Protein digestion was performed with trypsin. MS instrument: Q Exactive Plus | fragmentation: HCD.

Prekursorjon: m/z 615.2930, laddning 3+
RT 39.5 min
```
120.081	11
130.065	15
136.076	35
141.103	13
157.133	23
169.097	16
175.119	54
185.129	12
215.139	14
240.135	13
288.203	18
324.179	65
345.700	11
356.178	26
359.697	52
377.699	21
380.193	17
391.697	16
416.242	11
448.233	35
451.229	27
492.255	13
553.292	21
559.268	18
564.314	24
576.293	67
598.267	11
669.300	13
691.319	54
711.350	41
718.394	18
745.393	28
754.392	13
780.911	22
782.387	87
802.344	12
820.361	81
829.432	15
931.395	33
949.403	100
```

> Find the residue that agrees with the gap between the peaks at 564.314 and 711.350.
The residue mass of methionine (M) with oxidation is 147.035, which matches the gap of 147.036.

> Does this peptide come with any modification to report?
Yes, it bears oxidation on M6 and carbamidomethylation on C13.

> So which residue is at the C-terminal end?
Residue: arginine (R).

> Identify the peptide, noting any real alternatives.
LEHALM[+15.9949]ALEEDQC[+57.0215]LR
Confidence: secure, 99%

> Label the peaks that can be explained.
157.133 is int. AL-28; 175.119 is y(1); 185.129 is int. AL; 215.139 is a(2); 288.203 is y(2); 356.178 is b(6)^2+; 380.193 is b(3); 391.697 is b(7)^2+; 448.233 is y(3); 451.229 is b(4); 559.268 is y(4)-17; 564.314 is b(5); 576.293 is y(4); 691.319 is y(5); 711.350 is b(6); 754.392 is a(7); 782.387 is b(7); 802.344 is y(6)-18; 820.361 is y(6); 931.395 is y(7)-18; 949.403 is y(7)

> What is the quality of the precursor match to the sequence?
Compared with the calculated m/z (615.2941), the error amounts to -1.8 ppm.

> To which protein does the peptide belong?
Lengsin (LGSN, F1MZE0), residues 524 to 538.

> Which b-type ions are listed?
b3, b4, b5, b6 and b7.

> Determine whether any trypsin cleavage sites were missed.
There are none.